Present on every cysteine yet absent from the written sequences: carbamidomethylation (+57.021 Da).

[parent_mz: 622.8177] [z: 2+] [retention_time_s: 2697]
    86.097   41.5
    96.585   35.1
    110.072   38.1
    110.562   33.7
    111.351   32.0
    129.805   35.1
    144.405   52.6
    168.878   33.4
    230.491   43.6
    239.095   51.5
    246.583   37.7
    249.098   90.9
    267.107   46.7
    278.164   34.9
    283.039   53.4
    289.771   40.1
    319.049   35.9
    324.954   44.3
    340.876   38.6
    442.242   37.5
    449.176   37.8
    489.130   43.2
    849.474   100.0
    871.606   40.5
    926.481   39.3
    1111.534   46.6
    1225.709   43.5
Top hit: EHEAYVEVLR (low)
Neutral mass: 1243.621 Da
Annotated peaks: 86.097 Imm-L/I, 110.072 Imm-H, 249.098 b2-H2O, 267.107 b2, 449.176 b4-H2O, 849.474 y7

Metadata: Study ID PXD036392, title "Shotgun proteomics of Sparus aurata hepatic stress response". Organism of origin: Sparus aurata. Sample conditions: material: liver; trial: net handling; time: 45 days. For digestion, trypsin was used. What were the spectra measured on? Q Exactive.